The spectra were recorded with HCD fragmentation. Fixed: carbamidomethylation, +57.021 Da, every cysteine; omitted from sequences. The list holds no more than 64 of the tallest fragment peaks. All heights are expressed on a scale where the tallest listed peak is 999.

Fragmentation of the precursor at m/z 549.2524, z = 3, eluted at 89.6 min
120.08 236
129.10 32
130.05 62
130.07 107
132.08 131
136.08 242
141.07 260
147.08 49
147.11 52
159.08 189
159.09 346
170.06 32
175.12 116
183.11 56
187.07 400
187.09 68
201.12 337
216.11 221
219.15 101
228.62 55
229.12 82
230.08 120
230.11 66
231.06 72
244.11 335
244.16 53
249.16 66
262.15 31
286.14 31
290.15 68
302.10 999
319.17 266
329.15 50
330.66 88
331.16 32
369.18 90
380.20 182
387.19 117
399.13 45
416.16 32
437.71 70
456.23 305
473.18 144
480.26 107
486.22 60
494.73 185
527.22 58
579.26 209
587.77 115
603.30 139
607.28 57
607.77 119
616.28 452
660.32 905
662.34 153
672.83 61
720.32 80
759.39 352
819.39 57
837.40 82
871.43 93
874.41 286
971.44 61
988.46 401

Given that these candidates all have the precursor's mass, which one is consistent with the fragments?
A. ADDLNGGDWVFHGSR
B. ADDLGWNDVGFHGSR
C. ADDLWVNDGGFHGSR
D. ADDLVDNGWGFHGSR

Answer: B

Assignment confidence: near certain
Fragment matches: y1 +R = 175.12; y2 +S = 262.15; y3 +G = 319.17; y4 +H = 456.23; y4^2 = 228.62; y5 +F = 603.30; y6 +G = 660.32; y6^2 = 330.66; y7 +V = 759.39; y7^2 = 380.20; y8 +D = 874.41; y8^2 = 437.71; y9 +N = 988.46; y9^2 = 494.73; y10^2 +W = 587.77; y11^2 +G = 616.28; y12^2 +L = 672.83; b2 +AD = 187.07; b3 +D = 302.10; y9-NH3 = 971.44; y9-NH3^2 = 486.22; y10-NH3^2 = 579.26; y11-H2O^2 = 607.28; y11-NH3^2 = 607.77; a2 = 159.08; int DL-CO = 201.12; int GW-CO = 216.11; int DL = 229.12; int ND = 230.08; int DD = 231.06; int GW = 244.11; int DLG = 286.14; int NDV = 329.15; int WND = 416.16; int GWND = 473.18; F immonium = 120.08; W immonium = 159.09